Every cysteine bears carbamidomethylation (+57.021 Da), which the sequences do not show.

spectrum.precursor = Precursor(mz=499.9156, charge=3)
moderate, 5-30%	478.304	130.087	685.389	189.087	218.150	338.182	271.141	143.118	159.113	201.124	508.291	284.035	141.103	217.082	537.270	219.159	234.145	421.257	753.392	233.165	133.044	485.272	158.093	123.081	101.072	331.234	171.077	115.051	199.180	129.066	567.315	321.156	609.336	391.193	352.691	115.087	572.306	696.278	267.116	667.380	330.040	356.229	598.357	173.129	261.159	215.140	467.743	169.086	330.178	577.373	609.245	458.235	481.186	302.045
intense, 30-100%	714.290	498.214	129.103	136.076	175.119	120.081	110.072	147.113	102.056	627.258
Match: LK(+114.04)ELSVSECYR - almost certain, 99%
Elemental formula: C63H104N18O22S | Cleavages seen: 9 of 10 | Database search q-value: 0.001 | Source protein: F-box and leucine-rich repeat protein 13 (FBXL13, Q8NEE6) | Location: 556-566 | Taxon: Homo sapiens | Neutral mass: 1496.725 Da | Residues the ladder does not order: L1-K2
Interpreted peaks: imm(E) at 102.056 | imm(C(cam)) at 133.044 | imm(Y) at 136.076 | y1-NH3 at 158.093 | y1 at 175.119 | y2-NH3 at 321.156 | y2 at 338.182 | b2 at 356.229 | y3-NH3 at 481.186 | b3 at 485.272 | y3 at 498.214 | int. K(+114.04)ELS at 572.306 | b4 at 598.357 | y4-H2O at 609.245 | y4 at 627.258 | b5-H2O at 667.380 | b5 at 685.389 | y5-H2O at 696.278 | y5 at 714.290

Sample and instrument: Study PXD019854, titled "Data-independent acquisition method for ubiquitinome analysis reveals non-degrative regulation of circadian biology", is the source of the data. Sample: Homo sapiens. Sample conditions: strain: U2OS; material: cells; treatment: MG132 (proteasome inhibitor); dose: 10 µM; time: 4 h; medium: DMEM with 10% fetal bovine serum; extract: diGly (K-ε-GG) antibody enrichment; fraction: pool P1. The digestion used trypsin. MS/MS on Q Exactive, fragmentation by HCD.